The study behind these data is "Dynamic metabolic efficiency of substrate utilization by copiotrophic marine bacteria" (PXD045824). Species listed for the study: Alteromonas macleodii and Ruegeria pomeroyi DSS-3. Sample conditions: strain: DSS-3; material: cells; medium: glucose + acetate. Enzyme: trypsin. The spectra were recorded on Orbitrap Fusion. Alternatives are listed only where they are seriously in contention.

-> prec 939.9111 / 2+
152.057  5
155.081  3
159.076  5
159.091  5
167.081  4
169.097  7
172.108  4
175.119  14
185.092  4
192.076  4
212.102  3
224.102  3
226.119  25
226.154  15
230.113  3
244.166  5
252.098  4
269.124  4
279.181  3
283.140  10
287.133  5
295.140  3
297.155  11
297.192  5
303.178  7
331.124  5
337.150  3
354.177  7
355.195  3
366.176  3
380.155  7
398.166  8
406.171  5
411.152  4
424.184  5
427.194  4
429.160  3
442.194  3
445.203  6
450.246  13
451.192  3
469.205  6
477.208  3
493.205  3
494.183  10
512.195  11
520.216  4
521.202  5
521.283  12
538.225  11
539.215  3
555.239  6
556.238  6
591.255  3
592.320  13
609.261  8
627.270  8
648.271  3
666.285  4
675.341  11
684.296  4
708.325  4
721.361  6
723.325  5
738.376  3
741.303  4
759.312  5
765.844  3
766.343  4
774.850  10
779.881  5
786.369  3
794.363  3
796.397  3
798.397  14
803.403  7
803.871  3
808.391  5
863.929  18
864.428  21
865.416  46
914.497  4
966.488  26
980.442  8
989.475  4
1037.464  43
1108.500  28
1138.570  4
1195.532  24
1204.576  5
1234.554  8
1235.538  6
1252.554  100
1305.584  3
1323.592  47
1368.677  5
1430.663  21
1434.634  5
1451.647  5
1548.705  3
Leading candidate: SADGPQAGSAGDGSEAAFQR (near certain, 99%)
Theoretical neutral mass: 1877.8140 Da
Intensity explained: 60%
Cleavages seen: 17 of 19
Residues the ladder does not order: S1-A2, D3-G4
Assigned peaks:
int(GP)	155.081
b2	159.076
y1	175.119
int(PQ)	226.119
int(GPQ)	283.140
int(AGSA)	287.133
int(PQA)	297.155
y2	303.178
b4	331.124
int(GPQA)	354.177
int(DGPQ)	398.166
y3	450.246
y4	521.283
b6-H2O	538.225
b6-NH3	539.215
b6	556.238
y5	592.320
b7-H2O	609.261
b7	627.270
b8-H2O	666.285
b8	684.296
y6	721.361
y16-H2O(2+)	765.844
y16-NH3(2+)	766.343
y16(2+)	774.850
y17-H2O(2+)	794.363
y7	808.391
y8	865.416
y9	980.442
y10	1037.464
y11	1108.500
y12	1195.532
y13-H2O	1234.554
y13-NH3	1235.538
y13	1252.554
y14-H2O	1305.584
y14	1323.592
y15-NH3	1434.634
y15	1451.647
y16	1548.705